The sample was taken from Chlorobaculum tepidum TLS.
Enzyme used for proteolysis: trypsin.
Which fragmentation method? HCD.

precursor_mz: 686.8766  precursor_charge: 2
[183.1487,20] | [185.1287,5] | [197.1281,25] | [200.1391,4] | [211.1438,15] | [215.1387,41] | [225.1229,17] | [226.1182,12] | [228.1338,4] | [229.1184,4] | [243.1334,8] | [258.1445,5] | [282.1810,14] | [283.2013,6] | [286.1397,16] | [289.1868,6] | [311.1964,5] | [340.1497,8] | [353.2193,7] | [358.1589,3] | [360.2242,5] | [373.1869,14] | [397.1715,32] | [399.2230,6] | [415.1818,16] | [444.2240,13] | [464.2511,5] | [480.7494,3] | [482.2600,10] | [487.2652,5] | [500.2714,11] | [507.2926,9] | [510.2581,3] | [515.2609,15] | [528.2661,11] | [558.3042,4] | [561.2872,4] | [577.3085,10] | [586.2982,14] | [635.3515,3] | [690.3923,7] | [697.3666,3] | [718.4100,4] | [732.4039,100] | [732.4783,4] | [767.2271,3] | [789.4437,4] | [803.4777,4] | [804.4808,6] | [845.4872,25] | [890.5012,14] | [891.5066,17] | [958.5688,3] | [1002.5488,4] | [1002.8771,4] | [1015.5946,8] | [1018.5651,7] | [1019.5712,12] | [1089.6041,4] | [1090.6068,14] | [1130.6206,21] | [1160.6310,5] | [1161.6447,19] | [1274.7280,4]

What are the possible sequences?
  EIDGLIPQFAAAK [99%]

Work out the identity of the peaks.
183.1487 int(IP-CO) | 200.1391 y2-H2O | 211.1438 int(IP) | 215.1387 a2 | 225.1229 b2-H2O | 226.1182 int(PQ) | 229.1184 int(ID) | 243.1334 b2 | 286.1397 int(IDG) | 289.1868 y3 | 340.1497 b3-H2O | 358.1589 b3 | 360.2242 y4 | 373.1869 int(PQF) | 397.1715 b4-H2O | 399.2230 int(IDGL) | 415.1818 b4 | 444.2240 int(PQFA) | 500.2714 a5 | 507.2926 y5 | 510.2581 b5-H2O | 515.2609 int(PQFAA) | 528.2661 b5 | 586.2982 int(PQFAAA) | 635.3515 y6 | 732.4039 y7 | 845.4872 y8 | 958.5688 y9 | 1015.5946 y10 | 1130.6206 y11

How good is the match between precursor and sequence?
The error is -0.9 ppm, given a calculated m/z of 686.8772.